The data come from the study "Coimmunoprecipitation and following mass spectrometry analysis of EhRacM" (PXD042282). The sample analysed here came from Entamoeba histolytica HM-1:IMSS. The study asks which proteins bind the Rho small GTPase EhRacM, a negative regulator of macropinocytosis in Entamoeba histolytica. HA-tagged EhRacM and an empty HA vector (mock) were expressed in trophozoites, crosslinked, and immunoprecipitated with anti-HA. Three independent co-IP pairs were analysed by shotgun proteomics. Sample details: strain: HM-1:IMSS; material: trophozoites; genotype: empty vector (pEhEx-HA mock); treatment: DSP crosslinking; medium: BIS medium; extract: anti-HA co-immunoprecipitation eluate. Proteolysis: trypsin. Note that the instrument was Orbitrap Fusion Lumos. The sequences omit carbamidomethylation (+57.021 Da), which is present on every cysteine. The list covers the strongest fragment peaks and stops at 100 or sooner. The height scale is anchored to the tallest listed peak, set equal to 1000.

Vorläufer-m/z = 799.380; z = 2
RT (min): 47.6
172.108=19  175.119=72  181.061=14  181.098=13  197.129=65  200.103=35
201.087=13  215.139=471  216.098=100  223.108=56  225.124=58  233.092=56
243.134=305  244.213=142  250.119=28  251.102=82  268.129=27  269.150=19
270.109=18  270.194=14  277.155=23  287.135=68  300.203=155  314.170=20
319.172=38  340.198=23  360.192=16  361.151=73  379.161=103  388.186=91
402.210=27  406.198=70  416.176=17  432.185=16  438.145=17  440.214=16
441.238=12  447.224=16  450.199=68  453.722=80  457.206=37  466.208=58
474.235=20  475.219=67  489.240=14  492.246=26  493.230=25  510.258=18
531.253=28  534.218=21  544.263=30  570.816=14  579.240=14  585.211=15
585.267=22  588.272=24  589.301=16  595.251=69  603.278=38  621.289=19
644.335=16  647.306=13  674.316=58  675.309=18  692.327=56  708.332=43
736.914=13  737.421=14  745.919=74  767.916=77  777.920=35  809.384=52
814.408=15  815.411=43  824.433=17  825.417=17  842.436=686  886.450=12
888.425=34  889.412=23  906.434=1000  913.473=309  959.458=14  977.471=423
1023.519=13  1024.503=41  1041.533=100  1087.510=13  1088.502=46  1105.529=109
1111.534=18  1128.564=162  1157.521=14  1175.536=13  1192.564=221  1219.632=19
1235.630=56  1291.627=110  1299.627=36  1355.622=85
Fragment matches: y1+ +R = 175.119, y3+ +GS = 319.172, y4+ +M[Oxidation] = 466.208, y5+ +E = 595.251, y6+ +L = 708.332, y7+ +T = 809.384, y8+ +P = 906.434, y8++ = 453.722, y9+ +A = 977.471, y9++ = 489.240, y10+ +Q = 1105.529, y11+ +S = 1192.564, y12+ +Y = 1355.622, b2+ +EI = 243.134, b3+ +Y = 406.198, b4+ +S = 493.230, b5+ +Q = 621.289, b6+ +A = 692.327, y4-CH4SO+ = 402.210, y5-CH4SO+ = 531.253, y6-CH4SO+ = 644.335, y8-CH4SO+ = 842.436, y8-H2O+ = 888.425, y8-NH3+ = 889.412, y9-CH4SO+ = 913.473, y9-H2O+ = 959.458, y10-CH4SO+ = 1041.533, y10-H2O+ = 1087.510, y10-NH3+ = 1088.502, y10-H2O++ = 544.263, y11-CH4SO+ = 1128.564, y11-NH3+ = 1175.536, y11-NH3++ = 588.272, y12-CH4SO+ = 1291.627, b2-H2O+ = 225.124, b3-H2O+ = 388.186, b4-H2O+ = 475.219, b5-H2O+ = 603.278, b6-H2O+ = 674.316, a2+ = 215.139, int. QA-CO = 172.108, int. QA = 200.103, int. SQ = 216.098, int. YS-CO = 223.108, int. YS-H2O = 233.092, int. YS = 251.102, int. IY = 277.155, int. SQA = 287.135, int. YSQ-H2O = 361.151, int. YSQ = 379.161, int. PTLE = 441.238, int. YSQA = 450.199, int. IYSQ = 492.246
Ranking:
* EIYSQAPTLEM[Oxidation]GSR (almost certain, 99%)
Mods: oxidation on M11
Molecular formula: C67H108N18O25S
Theoretical neutral mass: 1596.7454 Da
Share of listed intensity explained: 81%
Cleavages seen: 11 of 13
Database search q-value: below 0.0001
Source protein: Uncharacterized protein (EHI_035430, C4LXX4)
Protein positions: 1204-1217
Precursor neutral mass: 1596.745 Da
Order taken from the database: E1-I2, G12-S13